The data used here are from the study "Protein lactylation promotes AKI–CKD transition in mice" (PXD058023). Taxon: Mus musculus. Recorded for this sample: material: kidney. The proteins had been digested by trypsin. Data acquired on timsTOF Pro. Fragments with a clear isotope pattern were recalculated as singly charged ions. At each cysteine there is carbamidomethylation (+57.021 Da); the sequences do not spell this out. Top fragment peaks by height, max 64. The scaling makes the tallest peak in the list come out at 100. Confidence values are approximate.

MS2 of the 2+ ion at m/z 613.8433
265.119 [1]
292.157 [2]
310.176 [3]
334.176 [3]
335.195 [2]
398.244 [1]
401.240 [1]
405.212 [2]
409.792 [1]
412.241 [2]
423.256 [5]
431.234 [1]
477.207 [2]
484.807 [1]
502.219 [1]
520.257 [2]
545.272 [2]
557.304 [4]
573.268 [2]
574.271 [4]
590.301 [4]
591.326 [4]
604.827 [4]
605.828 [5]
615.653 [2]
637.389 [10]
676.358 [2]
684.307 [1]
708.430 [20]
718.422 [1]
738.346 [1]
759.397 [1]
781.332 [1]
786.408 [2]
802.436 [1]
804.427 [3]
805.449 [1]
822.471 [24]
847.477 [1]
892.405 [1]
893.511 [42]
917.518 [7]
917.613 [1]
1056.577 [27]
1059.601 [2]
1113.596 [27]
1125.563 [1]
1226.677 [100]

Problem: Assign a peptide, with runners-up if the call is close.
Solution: LGYANAK[hydroxyisobutyryl]IYK 0.90

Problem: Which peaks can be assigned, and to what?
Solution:
m/z 310.18: y2
m/z 423.26: y3
m/z 637.39: y4
m/z 708.43: y5
m/z 822.47: y6
m/z 893.51: y7
m/z 1056.58: y8
m/z 1113.60: y9
m/z 557.30: y9(2+)
m/z 334.18: b3
m/z 405.21: b4
m/z 590.30: b6
m/z 804.43: b7
m/z 917.52: b8
m/z 805.45: y6-NH3
m/z 573.27: b6-NH3
m/z 786.41: b7-H2O
m/z 604.83: parent-H2O(2+)
m/z 1226.68: parent

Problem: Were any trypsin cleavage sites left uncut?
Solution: None present.

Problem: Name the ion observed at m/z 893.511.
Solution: The signal at m/z 893.511 corresponds to y7, namely the last 7 residues (ANAKIYK), charge 1+.

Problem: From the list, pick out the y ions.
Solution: y2, y3, y4, y5, y6, y7, y8 and y9.